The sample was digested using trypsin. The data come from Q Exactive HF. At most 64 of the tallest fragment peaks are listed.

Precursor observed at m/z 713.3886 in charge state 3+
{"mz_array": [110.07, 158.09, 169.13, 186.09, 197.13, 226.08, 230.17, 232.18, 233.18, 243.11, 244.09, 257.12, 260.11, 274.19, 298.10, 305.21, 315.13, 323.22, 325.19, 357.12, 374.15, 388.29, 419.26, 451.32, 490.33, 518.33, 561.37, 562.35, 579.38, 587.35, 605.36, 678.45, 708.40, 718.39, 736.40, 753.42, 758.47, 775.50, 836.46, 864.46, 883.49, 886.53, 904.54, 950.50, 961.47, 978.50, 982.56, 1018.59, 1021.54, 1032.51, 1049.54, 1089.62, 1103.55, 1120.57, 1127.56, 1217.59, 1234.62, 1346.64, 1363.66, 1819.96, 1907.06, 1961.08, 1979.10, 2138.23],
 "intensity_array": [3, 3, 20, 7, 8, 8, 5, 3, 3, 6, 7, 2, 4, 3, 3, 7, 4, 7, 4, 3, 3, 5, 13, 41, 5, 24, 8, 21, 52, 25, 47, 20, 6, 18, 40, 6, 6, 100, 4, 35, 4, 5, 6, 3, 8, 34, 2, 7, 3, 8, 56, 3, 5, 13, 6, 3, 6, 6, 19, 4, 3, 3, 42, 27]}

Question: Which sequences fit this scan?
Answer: [+304.2071]-NVSMQNAANEPVQK[+304.2071], 99%

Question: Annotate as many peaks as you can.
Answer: 451.32 y1, 579.38 y2, 678.45 y3, 775.50 y4, 904.54 y5, 1018.59 y6, 1089.62 y7, 419.26 b1, 518.33 b2, 605.36 b3, 736.40 b4, 864.46 b5, 978.50 b6, 1049.54 b7, 1120.57 b8, 1234.62 b9, 1363.66 b10, 561.37 y2-H2O, 562.35 y2-NH3, 758.47 y4-NH3, 886.53 y5-H2O, 587.35 b3-H2O, 718.39 b4-H2O, 961.47 b6-NH3, 1032.51 b7-NH3, 1103.55 b8-NH3, 1217.59 b9-NH3, 1346.64 b10-NH3, 490.33 a2, 708.40 a4, 836.46 a5, 950.50 a6, 1021.54 a7, 158.09 internal NA-CO, 169.13 internal PV-CO, 186.09 internal NA, 197.13 internal PV, 226.08 internal NE-H2O, 243.11 internal QN, 244.09 internal NE, 257.12 internal NAA, 260.11 internal MQ, 315.13 internal ANE, 325.19 internal PVQ, 374.15 internal MQN, 305.21 whole tag

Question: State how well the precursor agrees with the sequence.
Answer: Since the calculated m/z is 713.3888, the error works out to -0.3 ppm.

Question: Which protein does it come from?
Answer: Vacuolar protein sorting 13 homolog D (Vps13d, A0A8I6GHP9), residues 179 to 192 (shared; other genes: 1).

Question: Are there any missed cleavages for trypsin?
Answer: It has none.